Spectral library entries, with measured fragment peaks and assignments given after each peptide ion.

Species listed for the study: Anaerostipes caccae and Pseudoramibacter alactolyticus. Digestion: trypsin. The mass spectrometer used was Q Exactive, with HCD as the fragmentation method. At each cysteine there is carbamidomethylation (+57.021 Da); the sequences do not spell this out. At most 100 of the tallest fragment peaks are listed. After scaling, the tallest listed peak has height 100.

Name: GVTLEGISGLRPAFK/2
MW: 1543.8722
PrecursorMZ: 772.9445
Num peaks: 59
108.380 3
110.071 5
124.863 4
129.066 5
129.102 29 a2
130.086 7 y1-NH3
131.123 4
134.265 4
136.075 3
147.113 8 y1
157.097 19 b2
170.257 3
187.143 25 int. TL-CO
192.232 3
193.457 4
197.129 4 int. TL-H2O
211.142 4
213.123 6
215.139 21 int. TL
225.161 4
230.358 4
240.134 31 b3-H2O
243.133 10 int. LE
258.144 51 b3
260.517 5
294.180 5 y2
300.155 4 int. LEG
325.223 6
344.179 7 int. TLE
353.217 17 b4-H2O
369.175 4
371.227 8 b4
383.193 4
401.201 7 int. TLEG
437.232 5
462.272 19 y4
482.263 6 b5-H2O
500.265 8 b5
529.297 4 a6
557.296 7 b6
618.369 8 y5
627.311 6
644.626 4
694.895 12 y13^2
747.409 5
788.477 27 y7
875.508 89 y8
883.912 4
917.501 7
941.788 5
988.594 18 y9
1028.557 7
1045.614 100 y10
1083.595 9
1156.632 5 y11-H2O
1174.657 64 y11
1287.710 15
1292.641 4
1388.761 10
Certainty: 99%

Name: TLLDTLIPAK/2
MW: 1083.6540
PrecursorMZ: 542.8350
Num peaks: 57
75.854 2
75.953 2
83.013 2
84.045 7
84.081 16 imm. K-NH3
86.097 84 imm. L/I
88.040 3 imm. D
90.721 2
101.071 8
102.055 9
102.297 2
104.053 4
110.071 12
114.066 3
120.081 16
129.103 25 y1-H2O
130.086 6 y1-NH3
136.076 19
143.118 6
147.113 16 y1
157.134 3
159.010 2
169.097 10 int. PA
169.134 4
185.164 6
187.144 100 a2
197.128 3 b2-H2O
199.181 3 int. LL-CO
201.123 5 y2-NH3
213.160 3
215.139 35 b2
218.150 4 y2
227.176 4 int. LL
229.118 4 int. LD
261.157 3
264.688 3
286.843 3
295.114 3
312.156 7 int. LDT-H2O
312.198 3
315.202 69 y3
330.166 9 int. LDT
415.256 4 a4
425.237 5 b4-H2O
428.286 6 y4
443.164 3
443.251 12 b4
468.370 3
500.224 3
531.094 3
642.417 4 y6
738.388 3
757.448 13 y7
758.436 3
870.528 18 y8
1013.949 3
1078.636 3
Certainty: 99%

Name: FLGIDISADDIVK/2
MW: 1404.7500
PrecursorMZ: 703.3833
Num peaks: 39
100.277 6
101.071 14
102.055 12
109.950 7
110.071 19
117.573 6
120.081 100 imm. F
129.102 21 y1-H2O
136.075 12
143.118 17 int. LG-CO
147.113 12 y1
157.133 10
163.879 7
171.113 9 int. LG
173.094 6
215.139 12
226.118 11
229.118 9 int. ID
233.164 76 a2
235.118 9
243.134 8
246.180 9 y2
261.159 43 b2
286.141 11 int. GID
315.170 7
318.181 34 b3
389.128 11 int. SADD
403.269 7
445.180 7
502.212 13
630.341 10
638.309 8
747.391 34 y7
793.475 7
860.461 15 y8
975.491 33 y9
1145.612 49 y11
1146.585 20
1401.164 9
Certainty: 99%

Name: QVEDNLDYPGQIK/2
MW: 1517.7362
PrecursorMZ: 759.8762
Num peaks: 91
110.072 35
115.087 11
116.071 15
120.081 100
129.066 13
129.103 47 y1-H2O
130.065 13
130.087 12 y1-NH3
133.043 21
136.075 22 imm. Y
138.091 11
143.118 41
147.113 33 y1
171.076 15
171.113 17
175.119 25
182.130 14
183.113 46
185.093 10
187.145 11
189.087 12
195.077 10
199.108 11
200.139 60 a2
201.124 17
204.134 13
207.078 12
210.125 19 b2-H2O
211.107 15 b2-NH3
213.089 10
214.086 16
217.098 16
228.135 22 b2
234.124 48
235.124 16
243.134 11
262.119 26
262.150 20
270.110 12
283.140 31 int. PGQ
340.151 14 b3-NH3
345.153 26
359.117 16 int. EDN
368.230 13
375.234 12
381.705 11
396.227 16
405.192 15
409.154 28
454.190 16 b4-H2O
467.282 11
468.275 12
504.273 12
539.254 29
542.331 88 y5
543.237 12
552.195 13
553.302 28
569.221 12 b5-NH3
582.287 12
598.272 11
648.330 62
668.297 30
682.301 17 b6-NH3
705.388 38 y6
710.418 13
750.862 35 p-H2O^2
751.376 16
796.347 23 b7-H2O
820.412 29 y7
838.402 58
848.452 49
849.437 29
925.439 69
935.480 49
959.418 15 b8-H2O
1022.511 44
1023.499 37
1047.540 16 y9
1074.524 13
1085.468 68
1105.590 26
1109.544 78
1110.542 79
1162.566 14 y10
1192.563 22
1241.533 13 b11-H2O
1256.583 18
1257.564 22
1289.548 18
1291.604 30 y11
Certainty: 99%